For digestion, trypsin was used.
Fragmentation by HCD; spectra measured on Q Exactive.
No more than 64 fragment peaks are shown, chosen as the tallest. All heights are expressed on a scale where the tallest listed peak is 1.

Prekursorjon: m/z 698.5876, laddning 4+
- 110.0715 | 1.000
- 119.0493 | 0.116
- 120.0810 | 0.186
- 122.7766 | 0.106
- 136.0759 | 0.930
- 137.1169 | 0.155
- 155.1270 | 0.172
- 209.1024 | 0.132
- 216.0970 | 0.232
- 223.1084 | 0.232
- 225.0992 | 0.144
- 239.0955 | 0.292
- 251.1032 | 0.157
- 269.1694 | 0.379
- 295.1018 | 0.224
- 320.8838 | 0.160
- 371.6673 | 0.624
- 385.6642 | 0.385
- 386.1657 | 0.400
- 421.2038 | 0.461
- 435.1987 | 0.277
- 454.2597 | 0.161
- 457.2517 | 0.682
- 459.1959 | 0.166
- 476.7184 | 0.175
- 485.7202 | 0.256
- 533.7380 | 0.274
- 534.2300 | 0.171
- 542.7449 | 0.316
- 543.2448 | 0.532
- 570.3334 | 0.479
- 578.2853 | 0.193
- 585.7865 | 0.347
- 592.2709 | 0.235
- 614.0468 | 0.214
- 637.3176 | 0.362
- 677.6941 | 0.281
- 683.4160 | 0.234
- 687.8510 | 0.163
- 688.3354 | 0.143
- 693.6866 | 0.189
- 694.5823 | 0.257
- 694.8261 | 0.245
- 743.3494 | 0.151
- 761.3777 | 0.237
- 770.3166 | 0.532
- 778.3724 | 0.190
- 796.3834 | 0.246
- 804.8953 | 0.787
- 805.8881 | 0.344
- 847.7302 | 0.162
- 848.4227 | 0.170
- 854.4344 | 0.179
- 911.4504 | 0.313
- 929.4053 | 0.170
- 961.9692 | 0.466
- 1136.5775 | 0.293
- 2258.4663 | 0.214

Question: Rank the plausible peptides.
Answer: {"YSAHSSHVTNVSFTHNDSHLISTGGK[+8.0142]": "confident"}

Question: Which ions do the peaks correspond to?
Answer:
- immonium H, 110.0715
- immonium F, 120.0810
- immonium Y, 136.0759
- y1-H2O, 137.1169
- y1, 155.1270
- internal AH, 209.1024
- internal TN, 216.0970
- a2, 223.1084
- internal HS, 225.0992
- b2, 251.1032
- y3, 269.1694
- b7 2+, 385.6642
- b8 2+, 435.1987
- y9 2+, 454.2597
- y5, 457.2517
- b4, 459.1959
- b9-H2O 2+, 476.7184
- b9 2+, 485.7202
- b10-H2O 2+, 533.7380
- b10-NH3 2+, 534.2300
- b10 2+, 542.7449
- y6, 570.3334
- b11 2+, 592.2709
- y12 2+, 637.3176
- y7, 683.4160
- y13 2+, 687.8510
- y14 2+, 761.3777
- b7, 770.3166
- y22 3+, 778.3724
- y15-NH3 2+, 796.3834
- y15 2+, 804.8953
- y16 2+, 854.4344
- y17 2+, 911.4504
- y18 2+, 961.9692
- y11, 1136.5775

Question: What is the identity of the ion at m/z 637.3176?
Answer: That's y12 2+ at m/z 637.3176, in other words the last 12 residues (HNDSHLISTGGK), charge 2+.

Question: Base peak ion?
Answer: The peak at m/z 110.0715 is the ion immonium H, which here means the immonium ion of histidine.

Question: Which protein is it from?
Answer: Echinoderm microtubule-associated protein-like 4 (EML4, Q9HC35), residues 830 to 855.

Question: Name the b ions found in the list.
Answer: b2, b4, b7, b8, b9, b10 and b11.